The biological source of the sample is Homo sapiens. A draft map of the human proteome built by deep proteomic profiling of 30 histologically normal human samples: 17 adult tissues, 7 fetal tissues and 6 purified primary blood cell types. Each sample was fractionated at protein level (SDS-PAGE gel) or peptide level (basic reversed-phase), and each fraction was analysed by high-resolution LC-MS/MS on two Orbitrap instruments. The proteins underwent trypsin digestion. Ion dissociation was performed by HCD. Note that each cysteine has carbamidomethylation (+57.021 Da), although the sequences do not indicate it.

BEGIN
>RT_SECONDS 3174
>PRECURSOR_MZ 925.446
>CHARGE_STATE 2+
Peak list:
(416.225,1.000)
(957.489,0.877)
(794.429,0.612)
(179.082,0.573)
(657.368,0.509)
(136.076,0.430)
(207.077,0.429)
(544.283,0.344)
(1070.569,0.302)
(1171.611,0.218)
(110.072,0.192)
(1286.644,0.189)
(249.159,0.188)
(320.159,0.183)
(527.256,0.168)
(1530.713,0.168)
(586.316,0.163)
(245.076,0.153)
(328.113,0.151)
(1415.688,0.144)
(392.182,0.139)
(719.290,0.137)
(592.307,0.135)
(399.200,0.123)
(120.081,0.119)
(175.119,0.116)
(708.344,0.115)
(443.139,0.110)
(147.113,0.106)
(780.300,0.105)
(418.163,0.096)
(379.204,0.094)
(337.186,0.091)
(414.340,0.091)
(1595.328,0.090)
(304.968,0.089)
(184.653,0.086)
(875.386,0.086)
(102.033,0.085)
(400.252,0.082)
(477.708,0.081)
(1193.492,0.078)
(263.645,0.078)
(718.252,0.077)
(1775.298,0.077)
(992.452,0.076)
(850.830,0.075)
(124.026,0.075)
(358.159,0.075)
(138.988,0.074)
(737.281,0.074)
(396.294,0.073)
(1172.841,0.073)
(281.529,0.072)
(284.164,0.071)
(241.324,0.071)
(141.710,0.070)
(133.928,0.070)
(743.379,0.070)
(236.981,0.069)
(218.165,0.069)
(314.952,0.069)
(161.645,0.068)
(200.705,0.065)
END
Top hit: [Carbamyl]-YLDEDTIYHLQPSGR - 0.99
Chemical formula: C81H120N22O28
Calculated mass: 1848.8642 Da
Matched intensity: 68%
Backbone bonds with an ion: 12 of 14
Species: Homo sapiens
Neutral mass: 1848.877 Da
Stretches of unproven order: P12-G14
Fragment matches: 110.072 (Imm-H), 136.076 (Imm-Y), 175.119 (y(1)), 179.082 (a(1)), 207.077 (b(1)), 245.076 (int DE), 320.159 (b(2)), 358.159 (int LDE), 399.200 (y(4)-17), 416.225 (y(4)), 527.256 (y(5)-17), 544.283 (y(5)), 586.316 (y(10)^2+), 657.368 (y(6)), 708.344 (y(12)^2+), 780.300 (b(6)), 794.429 (y(7)), 875.386 (b(7)-18), 957.489 (y(8)), 1070.569 (y(9)), 1171.611 (y(10)), 1193.492 (b(9)), 1286.644 (y(11)), 1415.688 (y(12)), 1530.713 (y(13))